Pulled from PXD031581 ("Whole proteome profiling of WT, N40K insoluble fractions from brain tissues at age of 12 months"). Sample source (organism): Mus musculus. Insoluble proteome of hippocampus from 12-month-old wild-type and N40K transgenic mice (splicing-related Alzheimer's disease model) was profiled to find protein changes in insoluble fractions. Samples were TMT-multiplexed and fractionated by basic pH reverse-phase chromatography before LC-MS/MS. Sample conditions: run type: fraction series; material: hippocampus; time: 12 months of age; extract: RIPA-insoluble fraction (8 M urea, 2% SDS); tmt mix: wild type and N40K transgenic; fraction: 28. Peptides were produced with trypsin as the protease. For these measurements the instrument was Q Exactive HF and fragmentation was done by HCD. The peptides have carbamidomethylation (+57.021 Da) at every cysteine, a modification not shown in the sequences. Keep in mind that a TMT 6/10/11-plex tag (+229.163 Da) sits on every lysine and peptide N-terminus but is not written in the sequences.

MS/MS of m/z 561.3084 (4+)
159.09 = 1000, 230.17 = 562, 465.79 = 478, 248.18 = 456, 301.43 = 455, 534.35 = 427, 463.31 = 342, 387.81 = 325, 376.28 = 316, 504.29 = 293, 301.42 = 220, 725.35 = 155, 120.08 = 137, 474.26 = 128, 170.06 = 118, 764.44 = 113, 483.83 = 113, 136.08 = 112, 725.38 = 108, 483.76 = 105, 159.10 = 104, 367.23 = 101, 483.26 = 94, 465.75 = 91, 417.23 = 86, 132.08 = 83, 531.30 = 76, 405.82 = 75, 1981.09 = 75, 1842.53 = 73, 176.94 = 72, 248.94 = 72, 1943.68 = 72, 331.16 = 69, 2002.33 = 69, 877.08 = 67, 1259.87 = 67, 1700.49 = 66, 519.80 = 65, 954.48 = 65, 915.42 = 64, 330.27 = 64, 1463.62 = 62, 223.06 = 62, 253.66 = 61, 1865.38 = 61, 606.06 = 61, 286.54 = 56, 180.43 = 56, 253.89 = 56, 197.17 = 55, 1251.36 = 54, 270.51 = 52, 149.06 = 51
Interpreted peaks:
mz,ion
376.28,y1 +K
463.31,y2 +S
534.35,y3 +A
367.23,b1 +H
504.29,b2 +H
764.44,b4 +LF
483.26,b6(2+) +SN
417.23,b5-H2O(2+)
474.26,b6-H2O(2+)
120.08,imm. F
159.09,imm. W
230.17,cleaved tag
483.76,b6(2+) iso1
Potential peptides:
1. HHLFSNITDVWEASK (very strong, 99%)
Mods: only the fixed ones
Calculated mass: 2241.1948 Da
Error: +4.3 ppm
Backbone bonds with an ion: 7 of 14
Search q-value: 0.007
Source protein: Rho guanine nucleotide exchange factor 26 (Arhgef26, D3YYY8)
Precursor neutral mass: 2241.204 Da